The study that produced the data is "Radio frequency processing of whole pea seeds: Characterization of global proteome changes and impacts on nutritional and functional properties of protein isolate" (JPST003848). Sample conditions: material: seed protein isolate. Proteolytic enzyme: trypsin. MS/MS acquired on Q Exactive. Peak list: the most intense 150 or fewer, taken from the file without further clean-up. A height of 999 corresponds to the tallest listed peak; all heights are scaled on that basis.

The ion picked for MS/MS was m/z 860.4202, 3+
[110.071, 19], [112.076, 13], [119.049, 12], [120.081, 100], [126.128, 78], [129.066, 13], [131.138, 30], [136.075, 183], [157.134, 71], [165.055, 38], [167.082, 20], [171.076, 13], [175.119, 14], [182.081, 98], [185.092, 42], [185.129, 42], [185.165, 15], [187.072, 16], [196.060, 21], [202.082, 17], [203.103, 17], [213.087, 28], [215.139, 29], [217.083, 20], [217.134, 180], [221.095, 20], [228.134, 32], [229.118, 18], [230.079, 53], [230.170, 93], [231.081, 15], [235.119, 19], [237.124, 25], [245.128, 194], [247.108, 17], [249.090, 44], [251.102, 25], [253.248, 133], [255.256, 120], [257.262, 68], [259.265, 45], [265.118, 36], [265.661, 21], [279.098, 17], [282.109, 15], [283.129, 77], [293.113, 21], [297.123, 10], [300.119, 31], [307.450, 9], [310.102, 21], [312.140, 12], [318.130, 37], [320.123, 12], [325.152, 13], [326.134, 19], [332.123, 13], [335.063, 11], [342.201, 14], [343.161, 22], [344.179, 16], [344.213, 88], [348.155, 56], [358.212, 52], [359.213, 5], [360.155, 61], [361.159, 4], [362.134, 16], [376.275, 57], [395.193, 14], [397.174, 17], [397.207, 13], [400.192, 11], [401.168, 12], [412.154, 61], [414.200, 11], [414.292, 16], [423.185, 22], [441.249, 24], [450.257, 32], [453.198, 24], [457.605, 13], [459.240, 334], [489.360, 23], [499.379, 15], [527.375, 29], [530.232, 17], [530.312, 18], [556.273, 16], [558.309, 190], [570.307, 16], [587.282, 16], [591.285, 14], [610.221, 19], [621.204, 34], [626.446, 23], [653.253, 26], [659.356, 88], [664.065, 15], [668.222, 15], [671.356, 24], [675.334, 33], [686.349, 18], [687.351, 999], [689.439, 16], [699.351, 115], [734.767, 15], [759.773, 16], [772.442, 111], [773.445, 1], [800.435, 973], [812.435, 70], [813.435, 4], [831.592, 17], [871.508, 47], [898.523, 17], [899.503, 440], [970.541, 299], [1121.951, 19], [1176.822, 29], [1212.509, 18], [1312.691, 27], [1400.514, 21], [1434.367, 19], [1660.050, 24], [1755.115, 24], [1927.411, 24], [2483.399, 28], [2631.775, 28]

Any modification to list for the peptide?
Yes, it is modified: a TMT 6/10/11-plex tag on the N-terminus and oxidation on M18.

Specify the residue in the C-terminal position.
Tyrosine (Y)

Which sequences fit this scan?
[TMT6plex]-NDVELVAINDPFITTDYM[Oxidation]TY (95%)

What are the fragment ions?
120.08 [imm. F] | 126.13 [reporter ion] | 131.14 [reporter ion] | 136.08 [imm. Y] | 157.13 [int AI-CO] | 182.08 [y1] | 185.09 [int DP-CO] | 185.13 [int AI] | 202.08 [int ND-CO] | 203.10 [int TT] | 213.09 [int DP] | 215.14 [int IT] | 217.08 [int TD] | 217.13 [int PF-CO] | 221.10 [int M[Oxidation]T-CO] | 228.13 [int IN] | 229.12 [int VE] | 230.08 [int ND] | 230.17 [whole tag] | 231.08 [int M[Oxidation]T-H2O] | 245.13 [int PF] | 249.09 [int M[Oxidation]T] | 251.10 [int DY-CO] | 265.12 [y2-H2O] | 279.10 [int DY] | 283.13 [y2] | 300.12 [int TTD-H2O] | 318.13 [int TTD] | 342.20 [int VEL] | 343.16 [int IND] | 344.21 [b1] | 358.21 [int PFI] | 359.21 [int PFI isotope] | 360.16 [int DPF] | 361.16 [int DPF isotope] | 412.15 [y3-H2O] | 414.20 [int AIND] | 459.24 [b2] | 530.31 [a3] | 558.31 [b3] | 659.36 [a4] | 675.33 [int PFITTD] | 687.35 [b4] | 772.44 [a5] | 773.45 [a5 isotope] | 800.44 [b5] | 871.51 [a6] | 899.50 [b6] | 970.54 [b7] | 1312.69 [b10]

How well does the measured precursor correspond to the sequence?
theoretical_mz=860.4190; error=+1.4 ppm.

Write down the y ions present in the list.
y1 and y2.

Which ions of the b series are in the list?
b1, b2, b3, b4, b5, b6, b7 and b10.